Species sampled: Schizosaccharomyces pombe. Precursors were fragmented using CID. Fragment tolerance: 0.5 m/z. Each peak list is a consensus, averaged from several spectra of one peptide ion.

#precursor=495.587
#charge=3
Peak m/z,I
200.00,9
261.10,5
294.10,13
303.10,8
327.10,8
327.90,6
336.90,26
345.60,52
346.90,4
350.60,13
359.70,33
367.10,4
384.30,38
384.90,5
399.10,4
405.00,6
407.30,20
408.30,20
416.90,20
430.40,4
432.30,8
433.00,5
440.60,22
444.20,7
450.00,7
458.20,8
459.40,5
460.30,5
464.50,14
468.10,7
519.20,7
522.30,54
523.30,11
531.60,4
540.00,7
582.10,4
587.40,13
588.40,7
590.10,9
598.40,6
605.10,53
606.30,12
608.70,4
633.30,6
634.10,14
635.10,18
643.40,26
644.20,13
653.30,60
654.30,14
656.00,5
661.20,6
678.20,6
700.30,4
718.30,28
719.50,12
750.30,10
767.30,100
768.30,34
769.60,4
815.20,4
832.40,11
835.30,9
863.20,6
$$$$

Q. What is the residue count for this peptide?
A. Residues: 12.

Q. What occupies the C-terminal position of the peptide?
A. That is lysine (K).

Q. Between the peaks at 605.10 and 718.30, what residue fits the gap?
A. They sit 113.20 apart, and that matches leucine or isoleucine (L/I) (residue mass 113.08).

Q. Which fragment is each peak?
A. 294.10 -> y2+; 407.30 -> y3+; 522.30 -> y4+; 653.30 -> y5+; 327.10 -> y5++; 767.30 -> y6+; 384.30 -> y6++; 440.60 -> y7++; 643.40 -> y10++; 200.00 -> b2+; 605.10 -> b5+; 303.10 -> b5++; 718.30 -> b6+; 359.70 -> b6++; 832.40 -> b7+; 416.90 -> b7++; 750.30 -> y6-NH3+; 458.20 -> b4-H2O+; 700.30 -> b6-H2O+; 350.60 -> b6-H2O++; 587.40 -> b10-H2O++; 523.30 -> y4+ isotope; 654.30 -> y5+ isotope; 768.30 -> y6+ isotope

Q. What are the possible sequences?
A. AKFEEINMDLFK
Confidence: almost certain

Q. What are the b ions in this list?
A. b2, b5, b6 and b7.